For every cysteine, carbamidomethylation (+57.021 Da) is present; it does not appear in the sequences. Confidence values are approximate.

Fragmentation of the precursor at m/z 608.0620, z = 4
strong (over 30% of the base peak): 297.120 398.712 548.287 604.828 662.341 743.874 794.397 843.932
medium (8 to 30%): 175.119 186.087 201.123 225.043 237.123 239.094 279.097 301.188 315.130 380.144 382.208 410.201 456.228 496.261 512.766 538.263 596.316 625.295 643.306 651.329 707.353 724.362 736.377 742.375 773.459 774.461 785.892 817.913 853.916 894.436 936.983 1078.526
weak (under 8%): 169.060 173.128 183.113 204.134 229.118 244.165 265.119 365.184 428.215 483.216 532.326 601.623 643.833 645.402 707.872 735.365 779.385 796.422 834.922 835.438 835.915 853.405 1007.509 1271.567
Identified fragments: y(1) +R at 175.119, y(4) +PHS at 496.261, y(7) +SGR at 796.422, y(7)(2+) at 398.712, y(8)(2+) +D at 456.228, y(9)(2+) +L at 512.766, y(10)(2+) +A at 548.287, y(11)(2+) +L at 604.828, y(12)(2+) +D at 662.341, y(13)(2+) +Y at 743.874, y(14)(2+) +T at 794.397, y(15)(2+) +V at 843.932, y(17)(2+) +SV at 936.983, b(3) +EGQ at 315.130, b(4) +I at 428.215, b(6) +QS at 643.306, b(7) +V at 742.375, y(7)-17 at 779.385, y(9)-17 at 1007.509, y(11)-17(2+) at 596.316, y(13)-17(2+) at 735.365, y(14)-17(2+) at 785.892, y(15)-18(2+) at 834.922, b(2)-18 at 169.060, b(3)-18 at 297.120, b(4)-18 at 410.201, b(5)-18 at 538.263, b(6)-18 at 625.295, b(7)-18 at 724.362, internal-VT-28 at 173.128, internal-VT-18 at 183.113, internal-GQ at 186.087, internal-VT at 201.123, internal-DL at 229.118, internal-TY-28 at 237.123, internal-TY at 265.119, internal-YD at 279.097, internal-TYD at 380.144
Assignment: EGQIQSVVTYDLALDSGRPHSR picked at isotope +1 (0.90)
PTMs: none
Molecular formula: C103H166N32O36
Matched intensity: 82%
Taxon: Homo sapiens

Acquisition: Taxonomy: Homo sapiens. Sample details: material: extracellular vesicles from monocyte-derived macrophages. Enzyme: trypsin. MS/MS fragmentation: HCD.